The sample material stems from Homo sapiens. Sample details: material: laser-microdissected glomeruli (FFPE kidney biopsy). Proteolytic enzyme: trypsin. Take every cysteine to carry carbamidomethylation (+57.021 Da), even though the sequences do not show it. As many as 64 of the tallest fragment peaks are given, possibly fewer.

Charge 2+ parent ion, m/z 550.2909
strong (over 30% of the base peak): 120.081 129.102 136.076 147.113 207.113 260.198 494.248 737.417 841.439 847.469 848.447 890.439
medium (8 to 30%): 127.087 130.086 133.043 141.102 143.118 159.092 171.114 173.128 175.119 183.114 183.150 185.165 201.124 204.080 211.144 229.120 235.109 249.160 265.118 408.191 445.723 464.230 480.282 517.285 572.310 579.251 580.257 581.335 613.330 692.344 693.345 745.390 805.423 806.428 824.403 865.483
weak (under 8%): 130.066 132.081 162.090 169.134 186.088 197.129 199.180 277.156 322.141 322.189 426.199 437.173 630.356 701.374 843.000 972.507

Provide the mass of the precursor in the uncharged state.
Neutral mass: 1098.567 Da; formula: (m/z − 1.00728) × 2.

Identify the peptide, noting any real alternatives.
SFQGVTGYLK 0.98

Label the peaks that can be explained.
a2	207.113
imm(F)	120.081
y1-H2O	129.102
imm(Y)	136.076
y7	737.417
y1	147.113
y8-NH3	848.447
y2	260.198
y8-H2O	847.469
y5	581.335
y1-NH3	130.086
internal VT	201.124
b2	235.109
y4	480.282
y8	865.483
internal YL-CO	249.160
internal VT-H2O	183.114
internal VT-CO	173.128
internal QG	186.088
internal YL	277.156
internal TGY	322.141

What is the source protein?
Atrial natriuretic peptide receptor 1 (NPR1, P16066), residues 388 to 397.

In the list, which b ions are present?
b2.

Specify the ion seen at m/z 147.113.
m/z 147.113 is due to y1, that is, the last residue (K), charge 1+.